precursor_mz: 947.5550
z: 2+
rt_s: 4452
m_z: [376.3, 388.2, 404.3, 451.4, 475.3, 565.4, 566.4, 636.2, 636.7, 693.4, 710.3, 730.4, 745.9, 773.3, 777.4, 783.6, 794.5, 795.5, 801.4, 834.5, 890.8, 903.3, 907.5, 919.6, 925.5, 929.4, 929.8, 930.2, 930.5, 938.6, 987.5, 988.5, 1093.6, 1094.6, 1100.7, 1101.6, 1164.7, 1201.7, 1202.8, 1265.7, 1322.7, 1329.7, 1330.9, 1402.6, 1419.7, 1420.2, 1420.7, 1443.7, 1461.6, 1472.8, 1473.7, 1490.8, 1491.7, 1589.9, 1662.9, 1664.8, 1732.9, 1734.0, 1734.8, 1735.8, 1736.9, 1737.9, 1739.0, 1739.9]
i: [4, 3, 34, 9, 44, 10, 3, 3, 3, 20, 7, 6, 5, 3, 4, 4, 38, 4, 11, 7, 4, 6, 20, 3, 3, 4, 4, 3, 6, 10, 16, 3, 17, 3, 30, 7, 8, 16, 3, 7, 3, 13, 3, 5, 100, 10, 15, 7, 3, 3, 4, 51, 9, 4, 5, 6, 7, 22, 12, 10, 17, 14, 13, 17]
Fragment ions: y(1) at 451.4, y(2) at 565.4, y(3) at 636.2, y(4) at 693.4, y(5) at 794.5, y(6) at 907.5, y(7) at 1093.6, y(8) at 1164.7, y(9) at 1265.7, y(10) at 1322.7, y(11) at 1419.7, y(11)²⁺ at 710.3, y(12) at 1490.8, y(12)²⁺ at 745.9, b(1) at 404.3, b(2) at 475.3, b(5) at 730.4, b(6) at 801.4, b(7) at 987.5, b(8) at 1100.7, b(9) at 1201.7, b(11) at 1329.7, b(12) at 1443.7, y(5)-NH3 at 777.4, y(12)-H2O at 1472.8, y(12)-NH3 at 1473.7, b(6)-H2O at 783.6, a(1) at 376.3, prec-H2O²⁺ at 938.6, y(2) 13C at 566.4, y(5) 13C at 795.5, b(7) 13C at 988.5, y(7) 13C at 1094.6, b(8) 13C at 1101.6, b(9) 13C at 1202.8, b(11) 13C at 1330.9, y(12) 13C at 1491.7
Ranked matches:
- [+304.2071]-VAPGTAWITGANK[+304.2071] 0.99
Modified residues: a TMTpro tag on the N-terminus and a TMTpro tag on K13 | Elemental formula: C74[13C]14H142N18[15N]4O23 | Precursor error: -0.8 ppm | Bonds covered: 12 of 12 | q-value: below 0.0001 | Organism: Streptomyces formicae | Precursor neutral mass: 1893.095 Da | Order not fixed by the main ion series: none

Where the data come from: Sampled organism(s): Streptomyces formicae. Sample details: material: whole-cell biomass; medium: SFM agar; time: 5 days growth. The digesting enzyme was trypsin. Instrument: Orbitrap Eclipse; fragmentation: CID. Fragments were measured at unit resolution, so match them within 0.5 m/z.